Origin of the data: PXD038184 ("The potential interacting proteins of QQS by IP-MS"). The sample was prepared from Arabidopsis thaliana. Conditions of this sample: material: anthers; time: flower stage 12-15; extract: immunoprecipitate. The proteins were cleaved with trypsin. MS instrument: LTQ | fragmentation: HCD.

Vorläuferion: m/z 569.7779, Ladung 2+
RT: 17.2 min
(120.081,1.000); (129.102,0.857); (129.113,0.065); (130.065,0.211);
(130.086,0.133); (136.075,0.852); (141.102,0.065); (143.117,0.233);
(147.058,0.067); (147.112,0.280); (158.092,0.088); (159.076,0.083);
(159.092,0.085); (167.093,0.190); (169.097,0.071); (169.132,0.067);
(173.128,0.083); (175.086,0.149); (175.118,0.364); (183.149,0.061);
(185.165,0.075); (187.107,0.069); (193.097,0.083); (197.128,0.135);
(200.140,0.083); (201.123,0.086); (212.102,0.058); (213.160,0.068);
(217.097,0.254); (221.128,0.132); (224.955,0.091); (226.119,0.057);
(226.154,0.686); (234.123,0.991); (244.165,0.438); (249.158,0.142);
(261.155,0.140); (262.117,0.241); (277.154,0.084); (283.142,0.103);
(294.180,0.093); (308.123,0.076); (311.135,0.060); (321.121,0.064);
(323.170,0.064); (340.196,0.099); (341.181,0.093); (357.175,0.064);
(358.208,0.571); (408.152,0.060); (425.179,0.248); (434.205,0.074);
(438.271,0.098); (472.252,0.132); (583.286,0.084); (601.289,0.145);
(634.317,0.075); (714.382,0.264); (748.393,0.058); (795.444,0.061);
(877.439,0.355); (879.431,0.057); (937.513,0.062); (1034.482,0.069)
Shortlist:
1. NFYLENPKN: confident
Formula: C52H75N13O16
Mass error: -3.7 ppm
Cleavages seen: 6 of 8
Neutral mass: 1137.541 Da
Order not shown by the fragments: N1-F2, K8-N9
Peak assignments: immonium F (120.081), immonium Y (136.075), int(NP) (212.102), int(PK) (226.154), a2 (234.123), int(YL-CO) (249.158), y2 (261.155), b2 (262.117), int(YL) (277.154), y3-H2O (340.196), y3-NH3 (341.181), int(LEN) (357.175), y3 (358.208), b3-NH3 (408.152), b3 (425.179), y4 (472.252), y5-H2O (583.286), y5 (601.289), y6 (714.382), y7 (877.439)